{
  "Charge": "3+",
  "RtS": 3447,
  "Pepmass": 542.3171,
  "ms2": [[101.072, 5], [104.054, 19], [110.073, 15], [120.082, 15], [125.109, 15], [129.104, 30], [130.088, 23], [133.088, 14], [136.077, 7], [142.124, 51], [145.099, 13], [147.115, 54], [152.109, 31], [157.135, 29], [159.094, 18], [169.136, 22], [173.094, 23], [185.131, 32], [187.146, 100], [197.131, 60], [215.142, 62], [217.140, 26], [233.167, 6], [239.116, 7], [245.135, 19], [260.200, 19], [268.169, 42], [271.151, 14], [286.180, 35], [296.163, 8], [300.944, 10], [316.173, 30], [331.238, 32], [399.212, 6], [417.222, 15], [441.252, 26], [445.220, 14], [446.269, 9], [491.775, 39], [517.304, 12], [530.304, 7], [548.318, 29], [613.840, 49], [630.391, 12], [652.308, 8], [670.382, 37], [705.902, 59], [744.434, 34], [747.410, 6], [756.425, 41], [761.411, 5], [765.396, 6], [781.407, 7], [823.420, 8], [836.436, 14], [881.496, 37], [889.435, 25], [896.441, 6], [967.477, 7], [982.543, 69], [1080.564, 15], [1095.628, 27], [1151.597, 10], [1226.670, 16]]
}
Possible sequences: {"LTALMITHNLADALK": 0.99}
Modified residues: none | Formula: C72H125N19O21S | Error: +17.0 ppm | Bond coverage: 13 of 14 | Protein's organism: Leuconostoc gelidum | Observed mass: 1623.929 Da | Order not fixed by the main ion series: T7-H8
Fragment annotation: imm M 104.054, imm H 110.073, y1-H2O 129.104, y1-NH3 130.088, internal TA-CO 145.099, y1 147.115, internal AL-CO 157.135, internal TA 173.094, internal AL 185.131, a2 187.146, b2-H2O 197.131, b2 215.142, internal LM-CO 217.140, internal TH 239.116, internal LM 245.135, y2 260.200, b3-H2O 268.169, b3 286.180, internal ALM 316.173, y3 331.238, internal TALM 417.222, b8++ 441.252, y4 446.269, y9++ 491.775, y5 517.304, b5 530.304, y10++ 548.318, y11++ 613.840, y6 630.391, y12++ 670.382, y13++ 705.902, y14++ 756.425, b8 881.496, y9 982.543, y10 1095.628, y11 1226.670

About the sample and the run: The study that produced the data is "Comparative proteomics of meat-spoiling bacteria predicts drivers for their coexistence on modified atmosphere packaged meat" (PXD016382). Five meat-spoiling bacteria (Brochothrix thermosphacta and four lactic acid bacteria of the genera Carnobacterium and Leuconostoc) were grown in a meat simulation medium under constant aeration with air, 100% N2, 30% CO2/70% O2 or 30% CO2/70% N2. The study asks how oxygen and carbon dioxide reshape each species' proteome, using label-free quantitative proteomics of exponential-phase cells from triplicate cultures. The sample: material: bacterial cells; medium: meat simulation medium; time: exponential growth phase. Protein cleavage by trypsin. Instrument used: Q Exactive HF-X. Fragmentation used: HCD.